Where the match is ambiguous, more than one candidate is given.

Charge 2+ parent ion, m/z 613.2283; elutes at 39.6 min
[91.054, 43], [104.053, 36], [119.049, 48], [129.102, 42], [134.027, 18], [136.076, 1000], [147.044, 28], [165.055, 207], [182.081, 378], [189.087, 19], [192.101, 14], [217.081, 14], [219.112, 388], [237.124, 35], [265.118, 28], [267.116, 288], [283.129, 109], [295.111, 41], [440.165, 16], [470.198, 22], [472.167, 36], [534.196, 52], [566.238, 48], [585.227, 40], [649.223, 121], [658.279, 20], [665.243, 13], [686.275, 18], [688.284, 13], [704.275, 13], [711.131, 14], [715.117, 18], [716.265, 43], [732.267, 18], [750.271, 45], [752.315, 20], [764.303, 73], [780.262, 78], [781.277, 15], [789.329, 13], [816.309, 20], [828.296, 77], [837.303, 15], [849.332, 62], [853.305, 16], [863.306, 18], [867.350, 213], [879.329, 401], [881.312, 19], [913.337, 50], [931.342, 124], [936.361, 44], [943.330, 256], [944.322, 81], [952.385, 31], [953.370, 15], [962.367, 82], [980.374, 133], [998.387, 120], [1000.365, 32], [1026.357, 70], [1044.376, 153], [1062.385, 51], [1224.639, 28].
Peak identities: 182.081 -> y1 +Y | 283.129 -> y2 +T | 816.309 -> y6 | 931.342 -> y7 +D | 1062.385 -> y8 +M | 295.111 -> b2 +YM | 566.238 -> b4 +DR | 828.296 -> b6 +M(+15.99)D | 943.330 -> b7 +D | 472.167 -> b7^2+ | 1044.376 -> b8 +T | 265.118 -> y2-H2O | 752.315 -> y6-CH4SO | 867.350 -> y7-CH4SO | 913.337 -> y7-H2O | 998.387 -> y8-CH4SO | 764.303 -> b6-CH4SO | 879.329 -> b7-CH4SO | 980.374 -> b8-CH4SO | 1026.357 -> b8-H2O | 267.116 -> a2 | 189.087 -> int. DT-CO | 217.081 -> int. DT | 534.196 -> int. DRM(+15.99)D | 104.053 -> immonium M | 136.076 -> immonium Y
Ranked matches:
- YMDRM(+15.99)DDTY | high, 99%
Modified residues: oxidation on M5 | Elemental formula: C50H72N12O20S2 | Calculated monoisotopic mass: 1224.4427 Da | Explained intensity: 68% | Cleavages seen: 7 of 8 | From protein: Mucolipin-3 (MCOLN3, Q8TDD5) | Position in protein: 106-114 | Precursor neutral mass: 1224.442 Da | Residues whose order the peaks leave open: M5-D6

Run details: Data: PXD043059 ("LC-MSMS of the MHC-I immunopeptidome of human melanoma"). Taxonomy: Homo sapiens. The sample: extract: MHC class I immunoprecipitated peptides. Was there a digestion step? No, the peptides were measured without protease treatment. Note that the instrument was orbitrap.